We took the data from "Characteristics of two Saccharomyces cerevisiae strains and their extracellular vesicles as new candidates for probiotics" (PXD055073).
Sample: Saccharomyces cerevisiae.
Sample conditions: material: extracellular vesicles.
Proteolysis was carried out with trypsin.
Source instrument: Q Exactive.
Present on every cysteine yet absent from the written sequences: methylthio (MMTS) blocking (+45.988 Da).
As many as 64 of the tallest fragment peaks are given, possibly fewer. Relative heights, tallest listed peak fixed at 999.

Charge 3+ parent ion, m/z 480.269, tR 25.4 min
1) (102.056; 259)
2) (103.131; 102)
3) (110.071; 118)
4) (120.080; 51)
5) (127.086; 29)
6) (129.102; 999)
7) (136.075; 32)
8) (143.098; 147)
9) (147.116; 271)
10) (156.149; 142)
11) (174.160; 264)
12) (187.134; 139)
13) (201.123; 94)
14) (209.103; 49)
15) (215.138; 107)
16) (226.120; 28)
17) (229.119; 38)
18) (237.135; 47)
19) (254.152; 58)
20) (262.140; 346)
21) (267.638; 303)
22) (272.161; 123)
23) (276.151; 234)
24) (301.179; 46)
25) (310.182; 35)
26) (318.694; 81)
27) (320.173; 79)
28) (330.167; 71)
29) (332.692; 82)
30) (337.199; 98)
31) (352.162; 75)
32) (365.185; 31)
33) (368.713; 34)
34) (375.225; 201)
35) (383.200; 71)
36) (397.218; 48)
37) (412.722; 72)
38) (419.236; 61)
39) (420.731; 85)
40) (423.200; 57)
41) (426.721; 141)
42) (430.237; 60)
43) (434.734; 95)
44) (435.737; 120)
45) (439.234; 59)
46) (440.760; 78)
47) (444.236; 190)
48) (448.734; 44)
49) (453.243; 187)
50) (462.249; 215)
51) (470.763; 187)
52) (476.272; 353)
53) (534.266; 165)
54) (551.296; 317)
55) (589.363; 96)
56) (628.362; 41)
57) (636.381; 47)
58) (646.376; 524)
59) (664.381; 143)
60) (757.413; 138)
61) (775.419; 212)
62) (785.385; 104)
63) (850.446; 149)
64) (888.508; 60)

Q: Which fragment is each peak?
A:
- 262.140: y2 +DK
- 375.225: y3 +L
- 476.272: y4 +T
- 589.363: y5 +L
- 646.376: y6 +G
- 775.419: y7 +E
- 888.508: y8 +L
- 337.199: b3 +KAH
- 551.296: b5 +VD
- 276.151: b5^2
- 664.381: b6 +L
- 332.692: b6^2
- 397.218: b7^2 +E
- 850.446: b8 +G
- 129.102: y1-18
- 628.362: y6-18
- 757.413: y7-18
- 320.173: b3-17
- 419.236: b4-17
- 534.266: b5-17
- 267.638: b5-17^2
- 636.381: a6
- 201.123: int DL-28
- 209.103: int AH
- 215.138: int LT
- 229.119: int DL
- 237.135: int HV
- 254.152: int GLT-18
- 272.161: int GLT
- 330.167: int TLD
- 352.162: int HVD
- 423.200: int AHVD
- 102.056: imm. E
- 110.071: imm. H

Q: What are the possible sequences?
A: KAHVDLEGLTLDK (almost certain)

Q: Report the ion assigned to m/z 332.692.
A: Peak m/z 332.692 -> b6^2: the first 6 residues (KAHVDL), charge 2+.

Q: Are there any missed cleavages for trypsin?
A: 1 found, after K1.

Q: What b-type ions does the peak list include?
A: b3, b5, b6, b7 and b8.

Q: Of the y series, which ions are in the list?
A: y2, y3, y4, y5, y6, y7 and y8.